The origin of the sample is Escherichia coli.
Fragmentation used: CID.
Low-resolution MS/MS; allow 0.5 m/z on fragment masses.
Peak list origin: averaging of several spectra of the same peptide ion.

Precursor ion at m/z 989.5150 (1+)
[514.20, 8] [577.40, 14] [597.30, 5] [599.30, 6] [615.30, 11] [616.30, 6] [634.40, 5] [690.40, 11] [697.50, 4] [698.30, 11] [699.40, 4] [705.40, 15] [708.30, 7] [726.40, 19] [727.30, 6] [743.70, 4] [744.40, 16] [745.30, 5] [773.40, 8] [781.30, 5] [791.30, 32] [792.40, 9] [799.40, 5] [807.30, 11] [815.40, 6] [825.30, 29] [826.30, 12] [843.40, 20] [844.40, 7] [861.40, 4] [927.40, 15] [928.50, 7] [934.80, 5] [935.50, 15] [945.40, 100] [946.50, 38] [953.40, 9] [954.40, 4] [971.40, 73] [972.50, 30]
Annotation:
577.40,y5+
690.40,y6+
791.30,y7+
615.30,b6+
744.40,b7+
843.40,b8+
597.30,b6-H2O+
726.40,b7-H2O+
971.40,precursor-H2O+
727.30,b7-H2O+ isotope
745.30,b7+ isotope
792.40,y7+ isotope
844.40,b8+ isotope
Proposed sequence: TPTISDEVK (confidence 0.99)
Modified residues: none
Molecular formula: C42H72N10O17
Share of listed intensity explained: 38%
Backbone bonds with an ion: 6 of 8
Source protein: Outer membrane lipoprotein Blc (blc, P0A901)
Location: 144-152